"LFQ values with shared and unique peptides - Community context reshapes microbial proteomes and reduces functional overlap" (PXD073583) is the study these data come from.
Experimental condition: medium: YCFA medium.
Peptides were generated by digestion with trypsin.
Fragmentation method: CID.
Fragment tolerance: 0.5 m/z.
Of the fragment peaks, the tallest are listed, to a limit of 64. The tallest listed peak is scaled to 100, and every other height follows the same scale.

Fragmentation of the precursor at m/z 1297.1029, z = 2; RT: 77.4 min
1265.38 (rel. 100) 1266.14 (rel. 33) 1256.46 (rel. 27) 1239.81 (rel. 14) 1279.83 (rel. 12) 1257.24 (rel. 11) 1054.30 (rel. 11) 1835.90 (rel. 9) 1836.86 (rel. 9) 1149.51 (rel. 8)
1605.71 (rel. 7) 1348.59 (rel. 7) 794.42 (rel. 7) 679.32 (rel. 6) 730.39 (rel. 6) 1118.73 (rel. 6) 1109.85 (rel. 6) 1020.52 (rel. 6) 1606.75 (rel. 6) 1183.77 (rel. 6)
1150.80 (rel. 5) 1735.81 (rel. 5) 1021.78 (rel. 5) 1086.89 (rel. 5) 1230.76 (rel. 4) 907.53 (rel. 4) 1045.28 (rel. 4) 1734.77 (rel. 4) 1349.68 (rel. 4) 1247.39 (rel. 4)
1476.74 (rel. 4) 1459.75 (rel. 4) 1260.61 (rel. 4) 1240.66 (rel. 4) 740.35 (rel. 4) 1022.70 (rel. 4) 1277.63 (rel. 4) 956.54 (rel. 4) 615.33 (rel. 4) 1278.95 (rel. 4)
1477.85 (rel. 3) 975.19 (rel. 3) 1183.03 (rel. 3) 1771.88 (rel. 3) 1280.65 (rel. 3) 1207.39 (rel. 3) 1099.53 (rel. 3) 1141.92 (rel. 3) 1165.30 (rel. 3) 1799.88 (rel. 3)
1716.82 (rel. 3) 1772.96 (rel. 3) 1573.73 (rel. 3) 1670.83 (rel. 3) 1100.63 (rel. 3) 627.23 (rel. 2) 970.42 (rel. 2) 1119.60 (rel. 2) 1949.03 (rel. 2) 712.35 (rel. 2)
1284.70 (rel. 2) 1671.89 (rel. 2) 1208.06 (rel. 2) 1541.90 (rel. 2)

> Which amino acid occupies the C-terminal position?
K, lysine.

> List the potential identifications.
DIEEGTLTEEQAQELIDHFTM(ox)K 0.98

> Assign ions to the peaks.
1239.81 → y21(2+)
1054.30 → y18(2+)
1835.90 → y15
1836.86 → y15 isotope
1149.51 → y9
1605.71 → y13
1348.59 → y11
794.42 → y6
679.32 → y5
730.39 → a7
1118.73 → y19(2+)
1020.52 → y8
1606.75 → y13 isotope
1735.81 → y14 isotope
907.53 → y7
1734.77 → y14
1349.68 → y11 isotope
1476.74 → y12
1459.75 → y12-NH3
1260.61 → y10-NH3
740.35 → b7-H2O
1277.63 → y10
1477.85 → y12 isotope
975.19 → y16(2+)
1183.03 → y20(2+)
1771.88 → a16
1099.53 → b10-H2O
1799.88 → b16
1716.82 → y14-H2O
1573.73 → b14
627.23 → b6-H2O
970.42 → b9-H2O
1949.03 → y16